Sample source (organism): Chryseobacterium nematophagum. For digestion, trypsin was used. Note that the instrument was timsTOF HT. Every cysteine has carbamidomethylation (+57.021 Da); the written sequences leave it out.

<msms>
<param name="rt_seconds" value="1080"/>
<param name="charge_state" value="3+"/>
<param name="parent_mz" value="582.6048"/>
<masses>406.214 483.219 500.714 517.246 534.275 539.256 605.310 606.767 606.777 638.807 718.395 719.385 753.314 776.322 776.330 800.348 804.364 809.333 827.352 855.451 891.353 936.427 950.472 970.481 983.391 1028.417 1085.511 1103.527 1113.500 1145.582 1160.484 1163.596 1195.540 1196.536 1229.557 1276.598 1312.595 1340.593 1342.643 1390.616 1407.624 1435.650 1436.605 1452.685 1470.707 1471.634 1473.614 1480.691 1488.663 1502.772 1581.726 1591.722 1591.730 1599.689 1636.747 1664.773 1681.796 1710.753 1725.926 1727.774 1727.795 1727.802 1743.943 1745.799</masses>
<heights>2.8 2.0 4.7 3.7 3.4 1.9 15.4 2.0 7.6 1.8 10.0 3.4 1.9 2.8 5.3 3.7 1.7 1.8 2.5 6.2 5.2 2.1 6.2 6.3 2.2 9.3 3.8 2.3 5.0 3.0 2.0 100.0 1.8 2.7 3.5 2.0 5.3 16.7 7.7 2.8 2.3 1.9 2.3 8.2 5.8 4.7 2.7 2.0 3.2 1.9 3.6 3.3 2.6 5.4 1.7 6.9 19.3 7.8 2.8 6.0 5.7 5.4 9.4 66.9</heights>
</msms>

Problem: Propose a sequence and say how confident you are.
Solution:
  M[+15.9949]QQKEDDHLAQMQK (confidence 0.99)

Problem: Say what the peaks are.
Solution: 406.214: y3, 534.275: y4, 605.310: y5, 718.395: y6, 855.451: y7, 970.481: y8, 1085.511: y9, 1342.643: y11, 1470.707: y12, 776.322: b6, 891.353: b7, 1028.417: b8, 606.767: b10²⁺, 1340.593: b11, 1471.634: b12, 1599.689: b13, 800.348: b13²⁺, 517.246: y4-NH3, 1196.536: y10-H2O, 1452.685: y12-H2O, 1581.726: y13-NH3, 827.352: b7-CH4SO, 1276.598: b11-CH4SO, 1312.595: a11, 1745.799: precursor

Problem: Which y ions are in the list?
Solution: y3, y4, y5, y6, y7, y8, y9, y11 and y12.